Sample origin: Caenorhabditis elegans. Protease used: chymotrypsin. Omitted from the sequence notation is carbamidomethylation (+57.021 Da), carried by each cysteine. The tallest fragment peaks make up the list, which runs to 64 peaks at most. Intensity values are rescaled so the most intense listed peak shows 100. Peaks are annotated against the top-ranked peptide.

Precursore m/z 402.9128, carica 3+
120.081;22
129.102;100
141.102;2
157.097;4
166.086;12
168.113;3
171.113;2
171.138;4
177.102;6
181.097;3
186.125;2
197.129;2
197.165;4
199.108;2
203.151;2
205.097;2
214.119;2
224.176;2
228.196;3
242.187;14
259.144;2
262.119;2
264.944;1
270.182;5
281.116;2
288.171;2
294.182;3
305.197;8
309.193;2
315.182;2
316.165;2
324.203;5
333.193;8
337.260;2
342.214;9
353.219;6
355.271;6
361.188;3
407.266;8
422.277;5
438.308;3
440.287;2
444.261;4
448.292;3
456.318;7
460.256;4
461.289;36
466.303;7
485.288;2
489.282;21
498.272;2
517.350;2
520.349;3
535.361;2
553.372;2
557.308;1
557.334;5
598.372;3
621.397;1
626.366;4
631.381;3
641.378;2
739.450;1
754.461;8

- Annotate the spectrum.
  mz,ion
166.086,y1
407.266,y3
520.349,y4
621.397,y5
157.097,b2
342.214,b4
489.282,b5
324.203,b4-18
129.102,a2
461.289,a5
171.113,PT-28 internal
177.102,GF-28 internal
181.097,PT-18 internal
186.125,KG internal
199.108,PT internal
205.097,GF internal
242.187,LK internal
333.193,KGF internal
355.271,LKI internal
440.287,PTLK internal
456.318,TLKI internal
553.372,PTLKI internal
120.081,imm. F

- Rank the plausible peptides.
  GVKGFPTLKIF (high, 99%)